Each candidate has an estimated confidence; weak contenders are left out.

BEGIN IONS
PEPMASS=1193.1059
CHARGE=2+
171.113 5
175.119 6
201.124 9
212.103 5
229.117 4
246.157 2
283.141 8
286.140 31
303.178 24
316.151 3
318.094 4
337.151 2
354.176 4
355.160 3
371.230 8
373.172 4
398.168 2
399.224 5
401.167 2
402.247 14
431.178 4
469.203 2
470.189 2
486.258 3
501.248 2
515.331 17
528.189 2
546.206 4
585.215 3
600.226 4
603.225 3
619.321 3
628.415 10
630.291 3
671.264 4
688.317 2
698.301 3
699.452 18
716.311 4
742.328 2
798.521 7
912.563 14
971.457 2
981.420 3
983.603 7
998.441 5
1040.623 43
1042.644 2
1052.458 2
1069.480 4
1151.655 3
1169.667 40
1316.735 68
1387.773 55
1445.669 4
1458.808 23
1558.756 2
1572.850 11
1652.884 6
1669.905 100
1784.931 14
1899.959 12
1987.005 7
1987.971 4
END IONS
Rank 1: GIDISDDPNAAFEGANVALLVGAR, 99%
Modifications: none | Error: +0.0 ppm | Explained intensity: 92% | Protein match: Malate dehydrogenase (mdh1, A0ABY3Z0G5) | Position in protein: 68-91 | Protein's organism: Streptomyces rimosus | Order not fixed by the main ion series: G1-I2
Peak annotations: 1669.905 y17; 1316.735 y13; 1387.773 y14; 1040.623 y11; 1169.667 y12; 286.140 b3; 303.178 y3; 1458.808 y15; 699.452 y7; 515.331 y5; 1784.931 y18; 402.247 y4; 912.563 y9; 1899.959 y19; 1572.850 y16; 628.415 y6; 201.124 int. IS; 283.141 int. PNA; 371.230 a4; 983.603 y10; 1987.005 y20; 798.521 y8; 1652.884 y17-NH3; 175.119 y1; 212.103 int. PN; 171.113 b2; 998.441 b10; 399.224 b4; 229.117 int. ID; 431.178 int. DISD; 716.311 b7; 318.094 int. SDD; 354.176 int. PNAA; 1069.480 b11; 316.151 int. DIS; 486.258 b5; 630.291 int. PNAAFE; 1151.655 y12-H2O; 698.301 b7-H2O; 981.420 b10-NH3; 398.168 int. DPNA; 688.317 a7; 501.248 int. PNAAF; 1052.458 b11-NH3; 246.157 y2

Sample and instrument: The sample was sourced from Streptomyces rimosus subsp. rimosus. Sample conditions: material: cells. Cleaved with trypsin. MS/MS acquired on Q Exactive HF. Where isotope peaks gave a fragment's charge, it was converted to its singly charged m/z.